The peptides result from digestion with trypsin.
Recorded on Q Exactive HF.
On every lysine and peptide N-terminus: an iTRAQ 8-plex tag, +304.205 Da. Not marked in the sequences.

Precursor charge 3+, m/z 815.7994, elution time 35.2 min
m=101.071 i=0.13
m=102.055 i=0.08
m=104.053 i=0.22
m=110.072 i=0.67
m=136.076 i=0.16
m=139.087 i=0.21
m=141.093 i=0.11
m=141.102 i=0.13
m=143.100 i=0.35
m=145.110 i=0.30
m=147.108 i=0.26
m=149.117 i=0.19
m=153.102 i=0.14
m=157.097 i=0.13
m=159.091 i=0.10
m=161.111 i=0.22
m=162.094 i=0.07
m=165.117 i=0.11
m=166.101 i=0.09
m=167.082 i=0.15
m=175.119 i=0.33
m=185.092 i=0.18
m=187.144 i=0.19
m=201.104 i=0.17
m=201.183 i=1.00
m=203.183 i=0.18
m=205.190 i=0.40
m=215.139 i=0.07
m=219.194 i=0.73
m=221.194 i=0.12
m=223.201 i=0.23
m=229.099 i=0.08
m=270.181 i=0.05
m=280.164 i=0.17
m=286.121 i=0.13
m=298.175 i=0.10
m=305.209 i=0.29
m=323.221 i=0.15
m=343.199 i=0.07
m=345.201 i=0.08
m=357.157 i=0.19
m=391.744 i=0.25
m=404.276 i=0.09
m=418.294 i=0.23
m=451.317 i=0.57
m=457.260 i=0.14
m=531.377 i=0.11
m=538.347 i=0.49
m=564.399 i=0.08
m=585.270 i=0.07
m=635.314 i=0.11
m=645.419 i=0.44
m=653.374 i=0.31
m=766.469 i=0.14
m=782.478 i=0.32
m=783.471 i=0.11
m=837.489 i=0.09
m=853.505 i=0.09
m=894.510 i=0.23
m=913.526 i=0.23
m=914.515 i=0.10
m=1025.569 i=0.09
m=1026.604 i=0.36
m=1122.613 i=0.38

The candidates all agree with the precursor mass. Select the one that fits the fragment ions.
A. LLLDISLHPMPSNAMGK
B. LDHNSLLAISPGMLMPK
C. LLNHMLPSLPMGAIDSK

C - LLNHMLPSLPMGAIDSK. Matches (b and y ions) = 3 for A, 2 for B and 16 for C.

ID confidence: 0.99
Ions assigned: 451.317 [y1] | 538.347 [y2] | 653.374 [y3] | 766.469 [y4] | 837.489 [y5] | 894.510 [y6] | 1025.569 [y7] | 1122.613 [y8] | 418.294 [b1] | 531.377 [b2] | 645.419 [b3] | 782.478 [b4] | 391.744 [b4^2] | 913.526 [b5] | 457.260 [b5^2] | 1026.604 [b6] | 280.164 [internal LPS-18] | 286.121 [internal PMG] | 298.175 [internal LPS] | 357.157 [internal PMGA] | 585.270 [internal PMGAID] | 104.053 [M immonium] | 110.072 [H immonium] | 305.209 [whole tag]